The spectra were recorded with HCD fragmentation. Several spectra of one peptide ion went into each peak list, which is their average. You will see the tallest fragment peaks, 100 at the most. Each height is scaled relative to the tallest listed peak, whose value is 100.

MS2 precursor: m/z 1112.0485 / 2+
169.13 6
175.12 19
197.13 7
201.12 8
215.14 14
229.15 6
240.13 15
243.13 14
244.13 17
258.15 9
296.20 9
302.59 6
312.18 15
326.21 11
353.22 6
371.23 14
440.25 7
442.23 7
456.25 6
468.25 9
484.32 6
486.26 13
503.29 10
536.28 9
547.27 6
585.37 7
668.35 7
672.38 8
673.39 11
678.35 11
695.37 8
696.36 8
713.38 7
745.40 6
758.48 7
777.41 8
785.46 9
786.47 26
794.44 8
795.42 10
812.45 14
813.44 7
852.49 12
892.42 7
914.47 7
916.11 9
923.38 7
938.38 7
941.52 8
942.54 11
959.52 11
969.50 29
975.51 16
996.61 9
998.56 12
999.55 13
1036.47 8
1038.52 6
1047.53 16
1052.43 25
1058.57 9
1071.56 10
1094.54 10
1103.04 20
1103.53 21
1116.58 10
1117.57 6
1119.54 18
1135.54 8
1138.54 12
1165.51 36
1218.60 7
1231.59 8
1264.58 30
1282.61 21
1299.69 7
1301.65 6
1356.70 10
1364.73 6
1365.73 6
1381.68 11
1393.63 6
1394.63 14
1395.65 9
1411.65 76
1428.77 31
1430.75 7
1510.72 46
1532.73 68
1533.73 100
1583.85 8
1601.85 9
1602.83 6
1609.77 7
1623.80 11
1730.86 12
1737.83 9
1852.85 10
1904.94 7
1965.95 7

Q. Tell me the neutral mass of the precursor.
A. 2222.082 Da, calculated as (m/z − 1.00728) × 2.

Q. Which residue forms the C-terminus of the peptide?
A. Arginine, written R.

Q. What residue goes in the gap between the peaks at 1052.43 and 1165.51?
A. Observed 113.08, residue mass 113.08, matched to leucine or isoleucine (L/I).

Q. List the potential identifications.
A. EKLDNLVFVINC[+305.0682]NLQR, 99%

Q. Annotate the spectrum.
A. {"1411.65": "y9", "1510.72": "y10", "1165.51": "y7", "1264.58": "y8", "1052.43": "y6", "1103.53": "p-NH3 2+", "1103.04": "p-H2O 2+", "175.12": "y1", "1047.53": "y15 2+", "240.13": "b2-H2O", "812.45": "b7", "1394.63": "y9-NH3", "371.23": "b3", "486.26": "b4", "1623.80": "y11", "959.52": "b8", "1852.85": "y13", "795.42": "b7-NH3", "1737.83": "y12", "468.25": "b4-H2O", "1395.65": "y9-NH3 isotope", "258.15": "b2", "794.44": "b7-H2O", "941.52": "b8-H2O", "695.37": "b6-H2O", "696.36": "b6-NH3", "442.23": "int. DNLV", "813.44": "b7 isotope", "1965.95": "y14", "713.38": "b6", "938.38": "y5", "1038.52": "y15-H2O 2+", "353.22": "b3-H2O", "456.25": "int. LDNL"}

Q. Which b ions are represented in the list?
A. b2, b3, b4, b6, b7 and b8.

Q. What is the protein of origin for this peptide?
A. Pyruvate dehydrogenase E1 component (aceE, P0AFG8), residues 249 to 264.

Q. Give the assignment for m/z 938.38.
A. The peak at m/z 938.38 is the ion y5, which here means the last 5 residues (CNLQR), charge 1+.

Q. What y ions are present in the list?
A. y1, y5, y6, y7, y8, y9, y10, y11, y12, y13, y14 and y15.